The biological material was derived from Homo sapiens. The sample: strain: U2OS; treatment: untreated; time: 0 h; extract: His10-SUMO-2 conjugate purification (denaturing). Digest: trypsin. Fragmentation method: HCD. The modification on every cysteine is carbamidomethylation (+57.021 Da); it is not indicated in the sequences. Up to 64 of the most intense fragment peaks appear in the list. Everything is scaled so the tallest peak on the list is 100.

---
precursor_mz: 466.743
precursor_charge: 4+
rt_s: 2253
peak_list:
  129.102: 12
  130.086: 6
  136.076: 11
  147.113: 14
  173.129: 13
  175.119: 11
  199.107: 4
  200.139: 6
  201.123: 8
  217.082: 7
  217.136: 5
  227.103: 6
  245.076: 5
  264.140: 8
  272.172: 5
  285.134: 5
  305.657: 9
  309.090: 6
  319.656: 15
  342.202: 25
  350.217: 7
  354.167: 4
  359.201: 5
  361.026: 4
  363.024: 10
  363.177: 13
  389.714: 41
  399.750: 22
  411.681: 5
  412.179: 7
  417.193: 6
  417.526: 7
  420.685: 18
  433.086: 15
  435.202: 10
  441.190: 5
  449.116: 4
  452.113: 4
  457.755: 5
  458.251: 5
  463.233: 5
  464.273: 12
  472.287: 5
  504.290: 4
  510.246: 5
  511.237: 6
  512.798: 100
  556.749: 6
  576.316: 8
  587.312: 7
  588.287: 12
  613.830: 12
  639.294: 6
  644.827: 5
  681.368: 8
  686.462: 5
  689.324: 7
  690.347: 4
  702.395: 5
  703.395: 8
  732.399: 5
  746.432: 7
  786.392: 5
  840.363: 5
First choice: PQHFQSDPEVASLPRR, 99%
PTMs: none
Matched intensity: 47%
Bonds covered: 8 of 15
From protein: Sal-like protein 1 (SALL1, Q9NSC2)
Protein positions: 9-24
Precursor neutral mass: 1862.943 Da
Residues whose order the peaks leave open: P1-H3, S6-D7, A11-R15
Interpreted peaks:
- 173.13: int(SL-CO)
- 175.12: y1
- 199.11: int(PE-CO)
- 201.12: int(SL)
- 227.10: int(PE)
- 285.13: int(HF)
- 319.66: b5^2
- 342.20: y9^3
- 350.22: y6^2
- 354.17: b6-H2O^2
- 363.18: b3
- 399.75: y7^2
- 411.68: b7-H2O^2
- 420.69: b7^2
- 464.27: y8^2
- 504.29: y9-NH3^2
- 510.25: b4
- 512.80: y9^2
- 613.83: y11^2
- 840.36: b7